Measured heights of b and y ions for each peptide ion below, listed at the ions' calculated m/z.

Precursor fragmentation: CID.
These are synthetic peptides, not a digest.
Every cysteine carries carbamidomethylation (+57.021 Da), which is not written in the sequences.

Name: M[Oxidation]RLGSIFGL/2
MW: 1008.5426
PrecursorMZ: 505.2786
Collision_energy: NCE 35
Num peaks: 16
189.123 34 y2
304.144 5 b2
336.192 56 y3
337.686 9 b6²⁺
411.221 22 b7²⁺
417.228 12 b3
439.731 60 b8²⁺
449.276 7 y4
474.249 6 b4
536.308 3 y5
561.281 9 b5
593.329 5 y6
674.365 100 b6
706.413 7 y7
821.434 84 b7
878.455 21 b8

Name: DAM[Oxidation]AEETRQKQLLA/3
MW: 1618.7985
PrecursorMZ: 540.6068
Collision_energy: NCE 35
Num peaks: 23
187.071 5 b2
203.139 2 y2
316.223 6 y3
334.107 9 b3
405.144 3 b4
428.772 3 y7²⁺
460.693 4 b8²⁺
479.296 13 y8²⁺
524.722 1 b9²⁺
534.186 1 b5
572.377 5 y5
608.338 24 y10²⁺
643.857 100 y11²⁺
652.799 4 b11²⁺
663.229 2 b6
700.435 11 y6
709.341 30 b12²⁺
717.375 85 y12²⁺
752.893 2 y13²⁺
764.277 1 b7
765.883 48 b13²⁺
920.378 1 b8
1048.436 1 b9

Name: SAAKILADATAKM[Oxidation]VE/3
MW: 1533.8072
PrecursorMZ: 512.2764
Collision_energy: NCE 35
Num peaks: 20
159.076 1 b2
328.211 1 b7²⁺
347.676 2 y6²⁺
383.194 5 y7²⁺
385.724 3 b8²⁺
394.164 2 y3
421.243 8 b9²⁺
440.708 2 y8²⁺
471.766 5 b10²⁺
584.377 3 b6
593.296 6 y5
644.850 8 b13²⁺
653.358 4 y12²⁺
655.414 5 b7
688.876 11 y13²⁺
694.344 6 y6
724.395 100 y14²⁺
765.381 2 y7
770.441 4 b8
841.478 3 b9